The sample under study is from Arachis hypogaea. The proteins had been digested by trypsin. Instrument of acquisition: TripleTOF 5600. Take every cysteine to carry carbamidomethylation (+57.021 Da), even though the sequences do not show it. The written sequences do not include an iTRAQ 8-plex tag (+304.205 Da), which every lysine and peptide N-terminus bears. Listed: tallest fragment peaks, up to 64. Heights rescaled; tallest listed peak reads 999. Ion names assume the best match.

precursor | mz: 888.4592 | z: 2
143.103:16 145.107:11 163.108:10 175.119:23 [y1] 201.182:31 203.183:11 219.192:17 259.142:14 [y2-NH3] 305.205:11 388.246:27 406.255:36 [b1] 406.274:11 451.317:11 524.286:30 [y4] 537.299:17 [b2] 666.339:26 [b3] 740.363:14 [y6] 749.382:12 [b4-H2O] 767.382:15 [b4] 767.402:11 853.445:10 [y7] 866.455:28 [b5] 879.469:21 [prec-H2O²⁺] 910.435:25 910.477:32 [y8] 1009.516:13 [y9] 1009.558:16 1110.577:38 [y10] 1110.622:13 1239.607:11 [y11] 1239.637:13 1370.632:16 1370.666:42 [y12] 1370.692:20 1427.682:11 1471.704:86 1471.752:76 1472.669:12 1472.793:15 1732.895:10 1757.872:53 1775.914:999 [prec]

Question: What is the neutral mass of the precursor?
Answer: 1774.904 Da, found by subtracting 1.00728 from the m/z and multiplying the difference by 2.

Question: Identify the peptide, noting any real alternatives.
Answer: TMETVGLSETFTR
Assignment confidence: confident, 99%
Other contenders: nothing close

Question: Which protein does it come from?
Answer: Uncharacterized protein (Ahy_B06g079924, A0A444YGL9), residues 44 to 56 (shared; other genes: 2).

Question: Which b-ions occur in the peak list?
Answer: b1, b2, b3, b4 and b5.

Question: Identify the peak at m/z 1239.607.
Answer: m/z 1239.607 is identified as y11, representing the last 11 residues (ETVGLSETFTR), charge 1+.